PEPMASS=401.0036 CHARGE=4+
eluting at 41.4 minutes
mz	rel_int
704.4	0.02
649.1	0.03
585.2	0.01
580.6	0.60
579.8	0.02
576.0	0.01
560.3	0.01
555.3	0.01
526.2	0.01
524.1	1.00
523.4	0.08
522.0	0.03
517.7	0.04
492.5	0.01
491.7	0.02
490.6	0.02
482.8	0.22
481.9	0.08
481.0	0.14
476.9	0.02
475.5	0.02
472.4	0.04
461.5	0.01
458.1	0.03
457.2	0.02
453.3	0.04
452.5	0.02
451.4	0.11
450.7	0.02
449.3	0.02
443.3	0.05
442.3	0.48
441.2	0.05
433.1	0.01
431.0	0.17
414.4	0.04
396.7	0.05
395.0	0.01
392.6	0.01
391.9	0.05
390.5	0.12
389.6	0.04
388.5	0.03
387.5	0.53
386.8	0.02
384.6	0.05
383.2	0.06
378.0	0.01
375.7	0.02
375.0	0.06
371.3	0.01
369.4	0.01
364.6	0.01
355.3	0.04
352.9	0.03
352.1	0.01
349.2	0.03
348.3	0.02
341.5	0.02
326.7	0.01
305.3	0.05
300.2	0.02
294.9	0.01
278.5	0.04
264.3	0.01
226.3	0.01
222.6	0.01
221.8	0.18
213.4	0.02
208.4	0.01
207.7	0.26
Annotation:
451.4: y1
352.9: y4 2+
431.0: y5 2+
524.1: y6 2+
580.6: y7 2+
387.5: y7 3+
442.3: b1
221.8: b1 2+
449.3: b4 2+
443.3: b1 M+1
452.5: y1 M+1
Top hit: [+304.2071]-HLWRPGVK[+304.2071]
Estimated probability: 95%
Not ruled out: n/a
Mods: a TMTpro tag on the N-terminus and a TMTpro tag on K8 | Error: -0.4 ppm | Measured neutral mass: 1599.985 Da

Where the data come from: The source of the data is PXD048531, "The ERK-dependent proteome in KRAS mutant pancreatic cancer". Sampled organism(s): Homo sapiens. Experimental condition: material: cultured cells; health: pancreatic ductal adenocarcinoma (KRAS mutant); extract: total peptides (global proteome); multiplexed conditions: SCH772984 1 uM vs vehicle (DMSO), 1 h and 24 h; fraction: 8. Proteolysis was carried out with trypsin. Note that the data were acquired on Orbitrap Fusion Lumos with CID fragmentation. Fragment m/z values are accurate only to about 0.5.